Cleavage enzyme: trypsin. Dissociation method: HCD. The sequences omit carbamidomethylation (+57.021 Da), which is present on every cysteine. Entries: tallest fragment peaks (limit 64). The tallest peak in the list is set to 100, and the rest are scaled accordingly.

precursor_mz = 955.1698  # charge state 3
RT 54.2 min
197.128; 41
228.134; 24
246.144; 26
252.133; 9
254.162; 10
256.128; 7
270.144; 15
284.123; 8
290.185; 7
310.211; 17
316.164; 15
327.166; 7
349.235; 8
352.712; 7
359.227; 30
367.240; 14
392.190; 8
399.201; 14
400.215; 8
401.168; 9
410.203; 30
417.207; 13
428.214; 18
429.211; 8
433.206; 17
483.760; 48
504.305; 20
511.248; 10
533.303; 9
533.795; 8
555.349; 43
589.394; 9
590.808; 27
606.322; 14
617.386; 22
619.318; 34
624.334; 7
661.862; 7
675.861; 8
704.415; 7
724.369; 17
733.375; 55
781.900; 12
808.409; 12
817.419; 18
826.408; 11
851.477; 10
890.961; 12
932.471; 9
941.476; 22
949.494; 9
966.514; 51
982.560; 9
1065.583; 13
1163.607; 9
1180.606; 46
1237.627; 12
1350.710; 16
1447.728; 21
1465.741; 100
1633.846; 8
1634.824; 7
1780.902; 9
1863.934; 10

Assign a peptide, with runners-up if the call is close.
RPIHLSFDVDGLDPAFTPATGTPVLGGL
Est. probability: 0.99
Alternatives: none found

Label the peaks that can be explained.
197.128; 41 int. PV
228.134; 24 y3-H2O
246.144; 26 y3
252.133; 9 int. TPA-H2O
254.162; 10 b2
256.128; 7 int. GTP
270.144; 15 int. TPA
284.123; 8 int. DPA
290.185; 7 none
310.211; 17 int. PVL
316.164; 15 int. PAF
327.166; 7 int. PATG
349.235; 8 b3-H2O
352.712; 7 b6^2+
359.227; 30 y4
367.240; 14 b3
392.190; 8 none
399.201; 14 none
400.215; 8 none
401.168; 9 int. DGLD
410.203; 30 none
417.207; 13 none
428.214; 18 int. PATGT
429.211; 8 none
433.206; 17 none
483.760; 48 b8^2+
504.305; 20 b4
511.248; 10 none
533.303; 9 none
533.795; 8 none
555.349; 43 y6
589.394; 9 a5
590.808; 27 b10^2+
606.322; 14 none
617.386; 22 b5
619.318; 34 b11^2+
624.334; 7 none
661.862; 7 none
675.861; 8 b12^2+
704.415; 7 b6
724.369; 17 b13-H2O^2+
733.375; 55 b13^2+
781.900; 12 b14^2+
808.409; 12 b15-H2O^2+
817.419; 18 b15^2+
826.408; 11 none
851.477; 10 b7
890.961; 12 b16^2+
932.471; 9 b17-H2O^2+
941.476; 22 b17^2+
949.494; 9 prec-NH3^3+
966.514; 51 b8
982.560; 9 y11
1065.583; 13 b9
1163.607; 9 none
1180.606; 46 b10
1237.627; 12 b11
1350.710; 16 b12
1447.728; 21 b13-H2O
1465.741; 100 b13
1633.846; 8 b15
1634.824; 7 none
1780.902; 9 b16
1863.934; 10 b17-H2O

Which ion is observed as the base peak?
The peak at m/z 1465.741 is the ion b13, which here means the first 13 residues (RPIHLSFDVDGLD), charge 1+.

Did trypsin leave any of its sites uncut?
No.